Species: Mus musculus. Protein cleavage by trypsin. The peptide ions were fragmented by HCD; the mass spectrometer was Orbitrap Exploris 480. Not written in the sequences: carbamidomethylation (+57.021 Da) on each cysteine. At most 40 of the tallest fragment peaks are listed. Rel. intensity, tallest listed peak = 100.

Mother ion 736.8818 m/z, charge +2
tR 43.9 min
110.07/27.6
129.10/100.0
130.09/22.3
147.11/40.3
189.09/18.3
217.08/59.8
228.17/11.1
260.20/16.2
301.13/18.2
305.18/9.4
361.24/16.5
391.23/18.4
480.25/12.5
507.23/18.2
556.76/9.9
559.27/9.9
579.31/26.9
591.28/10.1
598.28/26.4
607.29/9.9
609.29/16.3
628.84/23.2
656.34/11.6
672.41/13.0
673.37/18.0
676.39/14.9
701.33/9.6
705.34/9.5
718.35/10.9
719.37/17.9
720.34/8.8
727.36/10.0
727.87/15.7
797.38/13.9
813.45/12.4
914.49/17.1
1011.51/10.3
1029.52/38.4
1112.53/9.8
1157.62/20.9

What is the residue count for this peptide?
13 residues in total.

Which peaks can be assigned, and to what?
y1 +K 147.11
y2 +L 260.20
y3 +T 361.24
y6 +SEV 676.39
y7 +H 813.45
y8 +T 914.49
y9 +D 1029.52
y10 +K 1157.62
y10^2+ 579.31
y11^2+ +V 628.84
b2 +SE 217.08
b5 +VKD 559.27
b7 +TH 797.38
b9^2+ +SE 507.23
b10 +V 1112.53
b10^2+ 556.76
b11^2+ +T 607.29
y1-H2O 129.10
y1-NH3 130.09
y9-H2O 1011.51
b11-H2O^2+ 598.28
a2 189.09
precursor-H2O^2+ 727.87
internal VK 228.17
Imm-H 110.07

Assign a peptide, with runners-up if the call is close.
SEVKDTHSEVTLK - high, 99%

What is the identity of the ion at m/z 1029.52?
It is y9 at m/z 1029.52: the last 9 residues (DTHSEVTLK), charge 1+.